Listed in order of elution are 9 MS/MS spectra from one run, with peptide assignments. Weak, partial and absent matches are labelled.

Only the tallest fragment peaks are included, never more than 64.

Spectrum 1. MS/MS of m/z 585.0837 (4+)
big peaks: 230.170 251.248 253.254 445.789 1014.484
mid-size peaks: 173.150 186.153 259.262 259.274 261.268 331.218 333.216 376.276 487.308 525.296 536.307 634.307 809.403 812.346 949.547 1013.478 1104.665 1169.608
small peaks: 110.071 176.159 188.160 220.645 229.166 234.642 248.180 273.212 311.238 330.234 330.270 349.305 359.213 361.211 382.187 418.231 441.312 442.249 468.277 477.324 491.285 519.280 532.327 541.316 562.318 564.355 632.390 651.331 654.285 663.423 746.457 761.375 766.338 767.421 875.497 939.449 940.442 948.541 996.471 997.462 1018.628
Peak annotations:
- y1 +K[+229.1629], 376.276
- y4 +GQA, 632.390
- y6 +K[+229.1629]N[+0.9840], 1104.665
- b1 +[+229.1629]-T, 331.218
- b2 +H, 468.277
- b2(2+), 234.642
- b3 +G, 525.296
- b5 +IE, 767.421
- b7(2+) +TI, 491.285
- imm. H, 110.071
- whole tag, 230.170
Sequences that fit:
1. [+229.1629]-THGIETIHDK[+229.1629]N[+0.9840]GQAK[+229.1629] (confidence 40%)
Neutral mass: 2336.306 Da

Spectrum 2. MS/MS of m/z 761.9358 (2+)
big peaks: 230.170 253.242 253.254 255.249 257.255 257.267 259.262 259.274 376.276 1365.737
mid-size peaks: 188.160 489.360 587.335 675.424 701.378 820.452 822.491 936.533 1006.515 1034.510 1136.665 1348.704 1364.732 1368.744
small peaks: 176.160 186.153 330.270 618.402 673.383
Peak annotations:
- y1 +K[+229.1629], 376.276
- y2 +L, 489.360
- y3 +E, 618.402
- y4 +G, 675.424
- y5 +F, 822.491
- y6 +N, 936.533
- b3 +NDK[+229.1629], 587.335
- b4 +N, 701.378
- b7 +FGE, 1034.510
- a4, 673.383
- a7, 1006.515
- whole tag, 230.170
Sequences that fit:
1. NDK[+229.1629]NFGELK[+229.1629] (confidence 90%)
Matched intensity: 22% | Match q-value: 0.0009 | Neutral mass: 1521.857 Da

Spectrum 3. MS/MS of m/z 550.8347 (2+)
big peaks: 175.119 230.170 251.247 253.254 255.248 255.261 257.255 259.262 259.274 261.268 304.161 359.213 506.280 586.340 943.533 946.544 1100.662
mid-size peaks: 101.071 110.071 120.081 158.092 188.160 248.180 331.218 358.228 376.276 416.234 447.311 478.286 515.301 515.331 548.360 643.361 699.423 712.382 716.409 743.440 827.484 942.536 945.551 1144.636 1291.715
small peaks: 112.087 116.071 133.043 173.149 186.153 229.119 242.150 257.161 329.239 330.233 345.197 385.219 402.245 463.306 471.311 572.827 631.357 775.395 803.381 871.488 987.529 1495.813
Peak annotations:
- y1 +R, 175.119
- y3 +QV, 402.245
- y4 +I, 515.331
- y6 +LN[+0.9840], 743.440
- b1 +[+229.1629]-Q, 358.228
- b2 +L, 471.311
- b3 +N[+0.9840], 586.340
- b4 +I, 699.423
- b5 +Q, 827.484
- y1-NH3, 158.092
- y2-NH3, 257.161
- y3-NH3, 385.219
- a1, 330.233
- precursor, 1100.662
- imm. Q, 101.071
- imm. R-NH3, 112.087
- whole tag, 230.170
Sequences that fit:
1. [+229.1629]-QLN[+0.9840]IQVR (confidence 90%)
Matched intensity: 24% | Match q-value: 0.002 | Neutral mass: 1099.655 Da

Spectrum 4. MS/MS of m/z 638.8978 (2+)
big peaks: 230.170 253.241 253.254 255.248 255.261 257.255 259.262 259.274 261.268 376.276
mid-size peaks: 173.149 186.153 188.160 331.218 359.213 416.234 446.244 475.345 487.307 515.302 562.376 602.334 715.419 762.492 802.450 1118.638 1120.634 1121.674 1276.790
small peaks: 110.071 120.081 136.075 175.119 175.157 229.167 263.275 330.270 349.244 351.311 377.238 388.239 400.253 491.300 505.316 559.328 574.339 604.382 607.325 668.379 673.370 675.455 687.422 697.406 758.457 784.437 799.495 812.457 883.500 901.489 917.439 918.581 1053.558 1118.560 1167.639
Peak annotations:
- y1 +K[+229.1629], 376.276
- y2 +V, 475.345
- y3 +S, 562.376
- y4 +I, 675.455
- y5 +S, 762.492
- y7 +GV, 918.581
- b1 +[+229.1629]-Q[+0.9840], 359.213
- b2 +G, 416.234
- b3 +V, 515.302
- b4 +S, 602.334
- b5 +I, 715.419
- b6 +S, 802.450
- b5-H2O, 697.406
- b6-H2O, 784.437
- b7-H2O, 883.500
- a1, 331.218
- a2, 388.239
- a3, 487.307
- a4, 574.339
- a5, 687.422
- precursor, 1276.790
- whole tag, 230.170
Sequences that fit:
1. [+229.1629]-Q[+0.9840]GVSISVK[+229.1629] (confidence 90%)
Matched intensity: 25% | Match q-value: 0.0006 | From protein: Vitellogenin (MGAL_10B083961, A0A8B6F3S5) | Neutral mass: 1275.781 Da

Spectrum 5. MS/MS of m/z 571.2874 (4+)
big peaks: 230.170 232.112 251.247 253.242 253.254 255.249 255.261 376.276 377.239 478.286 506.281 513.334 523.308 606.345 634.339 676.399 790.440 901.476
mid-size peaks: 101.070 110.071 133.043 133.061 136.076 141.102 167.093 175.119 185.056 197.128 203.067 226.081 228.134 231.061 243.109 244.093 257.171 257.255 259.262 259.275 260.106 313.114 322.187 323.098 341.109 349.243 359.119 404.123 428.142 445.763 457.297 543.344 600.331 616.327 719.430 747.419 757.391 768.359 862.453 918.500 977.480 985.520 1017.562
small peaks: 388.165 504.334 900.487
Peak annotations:
- y1 +K[+229.1629], 376.276
- y2 +H, 513.334
- y2(2+), 257.171
- y3 +Y, 676.399
- y4 +N, 790.440
- y5 +Q, 918.500
- y6 +V, 1017.562
- y10(2+), 768.359
- b1 +[+229.1629]-F, 377.239
- b2 +E, 506.281
- b3 +Q, 634.339
- b4 +I, 747.419
- b5 +D, 862.453
- b6 +N[+0.9840], 977.480
- y5-NH3, 901.476
- b3-H2O, 616.327
- a1, 349.243
- a2, 478.286
- a3, 606.345
- a4, 719.430
- internal-DN[+0.9840]-CO, 203.067
- internal-VQ, 228.134
- internal-DN[+0.9840], 231.061
- internal-C[+57.0215]V-CO, 232.112
- internal-QN, 243.109
- internal-N[+0.9840]Q, 244.093
- internal-C[+57.0215]V, 260.106
- internal-DN[+0.9840]Q, 359.119
- internal-QC[+57.0215]V, 388.165
- internal-N[+0.9840]QC[+57.0215], 404.123
- imm. Q, 101.070
- imm. H, 110.071
- imm. C(cam), 133.043
- imm. Y, 136.076
- whole tag, 230.170
Sequences that fit:
1. [+229.1629]-FEQIDN[+0.9840]QC[+57.0215]VQNYHK[+229.1629] (confidence 98%)
Matched intensity: 64% | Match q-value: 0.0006 | From protein: Hemicentin (MGAL_10B080493, A0A8B6D6P0) | Neutral mass: 2281.120 Da

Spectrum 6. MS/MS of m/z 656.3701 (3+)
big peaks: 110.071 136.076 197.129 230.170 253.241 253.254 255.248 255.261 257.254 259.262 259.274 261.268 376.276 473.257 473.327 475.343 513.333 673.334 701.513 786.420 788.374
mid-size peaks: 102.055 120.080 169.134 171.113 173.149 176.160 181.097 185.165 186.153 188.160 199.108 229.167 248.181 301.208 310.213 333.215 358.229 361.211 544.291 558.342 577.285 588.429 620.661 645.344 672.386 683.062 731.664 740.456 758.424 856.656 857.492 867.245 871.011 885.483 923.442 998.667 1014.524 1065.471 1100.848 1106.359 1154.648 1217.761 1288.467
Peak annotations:
- y1 +K[+229.1629], 376.276
- y2 +H, 513.333
- b1 +[+229.1629]-Q, 358.229
- b2 +N[+0.9840], 473.257
- b3 +A, 544.291
- b4 +E, 673.334
- b5 +L, 786.420
- b6 +V, 885.483
- b7 +E, 1014.524
- a5, 758.424
- a6, 857.492
- imm. E, 102.055
- imm. H, 110.071
- whole tag, 230.170
Sequences that fit:
1. [+229.1629]-QN[+0.9840]AELVEQLAQHK[+229.1629] (confidence 98%)
Matched intensity: 25% | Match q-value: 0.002 | From protein: NAD(P) transhydrogenase, mitochondrial (MGAL_10B079845, A0A8B6HSX3) | Neutral mass: 1966.088 Da

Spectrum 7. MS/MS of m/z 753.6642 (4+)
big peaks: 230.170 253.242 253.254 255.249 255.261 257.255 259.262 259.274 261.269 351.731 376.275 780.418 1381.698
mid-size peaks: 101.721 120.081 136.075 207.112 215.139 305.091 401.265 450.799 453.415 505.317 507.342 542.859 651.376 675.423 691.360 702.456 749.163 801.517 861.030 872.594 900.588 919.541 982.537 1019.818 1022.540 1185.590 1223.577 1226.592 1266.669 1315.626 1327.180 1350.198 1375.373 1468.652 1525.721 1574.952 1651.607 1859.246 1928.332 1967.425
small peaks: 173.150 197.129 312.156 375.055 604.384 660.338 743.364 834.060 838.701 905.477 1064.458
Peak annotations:
- y1 +K[+229.1629], 376.275
- y2 +E, 505.317
- y3 +V, 604.384
- y4 +A, 675.423
- y6 +PF, 919.541
- y8 +D[+21.9819]E, 1185.590
- y10 +PV, 1381.698
- y10(2+), 691.360
- b2 +[+229.1629]-K[+229.1629]D, 702.456
- b2(2+), 351.731
- b3 +V, 801.517
- b3(2+), 401.265
- b4 +V, 900.588
- b4(2+), 450.799
- b5(2+) +I, 507.342
- b6(2+) +A, 542.859
- b14(2+), 982.537
- y9-H2O, 1266.669
- a4, 872.594
- precursor-H2O(4+), 749.163
- internal-C[+57.0215]GS, 305.091
- imm. F, 120.081
- whole tag, 230.170
Sequences that fit:
1. [+229.1629]-K[+229.1629]DVVIAEC[+57.0215]GSLPVDEPFAVEK[+229.1629] with a sodium ion in place of a proton (+21.982 Da) (unlocalised) (confidence 90%)
From protein: Peptidyl-prolyl cis-trans isomerase (MGAL_10B022338, A0A8B6C6Z2) | Neutral mass: 3010.628 Da

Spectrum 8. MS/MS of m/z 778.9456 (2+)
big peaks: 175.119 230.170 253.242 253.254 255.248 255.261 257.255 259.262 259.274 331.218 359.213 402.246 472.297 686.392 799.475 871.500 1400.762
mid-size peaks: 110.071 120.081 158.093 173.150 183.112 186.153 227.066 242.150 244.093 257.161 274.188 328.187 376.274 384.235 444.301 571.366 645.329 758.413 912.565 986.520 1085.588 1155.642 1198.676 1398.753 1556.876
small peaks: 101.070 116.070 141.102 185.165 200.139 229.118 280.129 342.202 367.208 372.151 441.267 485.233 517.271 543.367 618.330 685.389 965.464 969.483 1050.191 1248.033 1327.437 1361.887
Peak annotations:
- y1 +R, 175.119
- y2 +V, 274.188
- y3 +Q, 402.246
- y4 +N[+0.9840], 517.271
- y5 +Q, 645.329
- y6 +L, 758.413
- y7 +I, 871.500
- y8 +D, 986.520
- y9 +V, 1085.588
- y10 +L, 1198.676
- b1 +[+229.1629]-E, 359.213
- b2 +L, 472.297
- b3 +V, 571.366
- b4 +D, 686.392
- b5 +I, 799.475
- b6 +L, 912.565
- b8 +QN[+0.9840], 1155.642
- y1-NH3, 158.093
- y2-NH3, 257.161
- y3-H2O, 384.235
- a1, 331.218
- a2, 444.301
- a3, 543.367
- precursor, 1556.876
- internal-DI, 229.118
- internal-LQ, 242.150
- internal-QN[+0.9840], 244.093
- internal-LVD, 328.187
- internal-DIL, 342.202
- internal-QN[+0.9840]Q, 372.151
- internal-LVDI, 441.267
- internal-LQN[+0.9840]Q, 485.233
- imm. Q, 101.070
- whole tag, 230.170
Sequences that fit:
1. [+229.1629]-ELVDILQN[+0.9840]QVR (confidence 99%)
Matched intensity: 56% | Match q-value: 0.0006 | From protein: Vitellogenin (MGAL_10B083961, A0A8B6F3S5) | Neutral mass: 1555.877 Da

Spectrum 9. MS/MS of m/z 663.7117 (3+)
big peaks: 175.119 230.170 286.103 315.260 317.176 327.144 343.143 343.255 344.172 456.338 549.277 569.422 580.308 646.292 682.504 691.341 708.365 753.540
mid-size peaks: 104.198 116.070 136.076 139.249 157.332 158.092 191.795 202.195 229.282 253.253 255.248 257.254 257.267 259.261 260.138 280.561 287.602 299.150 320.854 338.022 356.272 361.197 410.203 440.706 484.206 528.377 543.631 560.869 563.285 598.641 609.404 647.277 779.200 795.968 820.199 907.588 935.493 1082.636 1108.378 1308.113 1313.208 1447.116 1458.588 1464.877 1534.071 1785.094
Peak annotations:
- y1 +R, 175.119
- y4 +YIE, 580.308
- y5 +Q, 708.365
- y7 +NI, 935.493
- b1 +[+229.1629]-L, 343.255
- b2 +I, 456.338
- b3 +L, 569.422
- b4 +L, 682.504
- b5 +A, 753.540
- y1-NH3, 158.092
- y4-NH3, 563.285
- y5-NH3, 691.341
- b7-H2O, 907.588
- a1, 315.260
- imm. Y, 136.076
- whole tag, 230.170
Sequences that fit:
1. [+229.1629]-LILLAN[+0.9840]GENIQYIER (confidence 90%)
Matched intensity: 42% | From protein: Serine/threonine-protein kinase PLK (MGAL_10B040070, A0A8B6GCK2) | Neutral mass: 1988.113 Da

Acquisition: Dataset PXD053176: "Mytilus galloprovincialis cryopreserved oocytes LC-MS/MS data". Source organism: Mytilus galloprovincialis. Sample details: material: oocytes; multiplexed conditions: seawater control, DMSO 1.5 M, ethylene glycol 1.5 M, each cryoprotectant with flash freezing or monitored slow freezing; fraction: 4. The digestion used trypsin. The instrument in this experiment was LTQ Orbitrap Elite.